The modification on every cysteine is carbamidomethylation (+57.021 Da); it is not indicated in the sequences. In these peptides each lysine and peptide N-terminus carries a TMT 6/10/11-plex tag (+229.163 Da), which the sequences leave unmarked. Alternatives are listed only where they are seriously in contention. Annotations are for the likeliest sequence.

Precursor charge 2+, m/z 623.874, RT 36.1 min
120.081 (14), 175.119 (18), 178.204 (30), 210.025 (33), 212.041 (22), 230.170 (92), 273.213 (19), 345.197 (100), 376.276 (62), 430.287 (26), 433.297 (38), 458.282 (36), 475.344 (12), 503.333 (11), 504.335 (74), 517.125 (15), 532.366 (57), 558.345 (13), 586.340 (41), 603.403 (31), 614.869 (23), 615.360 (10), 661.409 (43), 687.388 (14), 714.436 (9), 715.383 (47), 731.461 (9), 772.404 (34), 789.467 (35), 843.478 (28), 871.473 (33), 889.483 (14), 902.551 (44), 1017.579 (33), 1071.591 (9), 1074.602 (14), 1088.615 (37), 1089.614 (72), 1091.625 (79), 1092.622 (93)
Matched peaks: {"y1 +K": 376.28, "y2 +V": 475.34, "y3 +G": 532.37, "y4 +E": 661.41, "y5 +Q": 789.47, "y6 +I": 902.55, "b1 +D": 345.20, "b2 +I": 458.28, "b3 +Q": 586.34, "b4 +E": 715.38, "b5 +G": 772.40, "b6 +V": 871.47, "a2": 430.29, "a3": 558.35, "a4": 687.39, "a6": 843.48, "precursor-H2O++": 614.87, "precursor-NH3++": 615.36, "intact tag": 230.17}
Candidate sequences:
1. DIQEGVK | secure
Mods: only the fixed ones; Formula: C49[13C]8H97N11[15N]2O17; Calculated monoisotopic mass: 1245.7334 Da; Share of listed intensity explained: 53%; Taxon: Mus musculus; Precursor neutral mass: 1245.733 Da; Residues the ladder does not order: none

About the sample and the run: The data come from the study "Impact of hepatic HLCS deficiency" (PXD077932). The material is from Mus musculus. Sample conditions: run type: fraction series; material: liver; genotype: Hlcs floxed; time: 24 h fasted; tmt mix: eGFP-injected control and iCre-injected Hlcs liver knockout; fraction: 16. For digestion, trypsin was used. MS2 spectra: HCD, acquired on Orbitrap Fusion Lumos.